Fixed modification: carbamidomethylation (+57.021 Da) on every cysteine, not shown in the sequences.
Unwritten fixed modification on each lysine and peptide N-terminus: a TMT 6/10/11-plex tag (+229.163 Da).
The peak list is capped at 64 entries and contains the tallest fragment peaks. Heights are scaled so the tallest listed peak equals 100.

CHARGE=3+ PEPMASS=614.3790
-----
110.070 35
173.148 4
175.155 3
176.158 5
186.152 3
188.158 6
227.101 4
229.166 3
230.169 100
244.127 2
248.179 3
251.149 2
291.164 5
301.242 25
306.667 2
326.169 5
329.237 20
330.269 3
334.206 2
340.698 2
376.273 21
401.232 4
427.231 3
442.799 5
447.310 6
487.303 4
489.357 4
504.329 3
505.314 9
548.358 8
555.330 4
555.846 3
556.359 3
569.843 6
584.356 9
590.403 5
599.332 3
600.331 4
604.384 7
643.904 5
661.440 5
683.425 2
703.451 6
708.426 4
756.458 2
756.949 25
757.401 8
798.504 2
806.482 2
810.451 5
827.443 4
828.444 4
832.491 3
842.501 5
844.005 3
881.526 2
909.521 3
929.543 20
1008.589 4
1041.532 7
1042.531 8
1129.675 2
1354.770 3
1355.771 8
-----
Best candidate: VPEKPEVVEK
P(correct): 99%
Modified residues: only the fixed ones
Elemental formula: C76[13C]12H148N15[15N]3O23
Intensity explained: 58%
Backbone bonds with an ion: 9 of 9
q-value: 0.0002
Observed mass: 1840.115 Da
Order not shown by the fragments: none
Fragment assignments:
intact tag 230.169
a1 301.242
int. PEV 326.169
b1 329.237
y1 376.273
y2-H2O 487.303
y2 505.314
b3 555.330
b6(2+) 569.843
int. PEK 584.356
y3 604.384
y7(2+) 643.904
int. KPEV 683.425
y4 703.451
y8(2+) 708.426
y9(2+) 756.949
int. PEKPE 810.451
y5 832.491
int. PEKPEV 909.521
y6 929.543
Likely co-fragmented peptide: GNPTVEVDLHTAK, 3+, precursor 613.68. Ions: b2 401.232, y2 447.310, y3 548.358, b4 599.332, y5 798.504, b6 827.443, b8 1041.532

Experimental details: Digestion protease: trypsin. Fragmentation | HCD.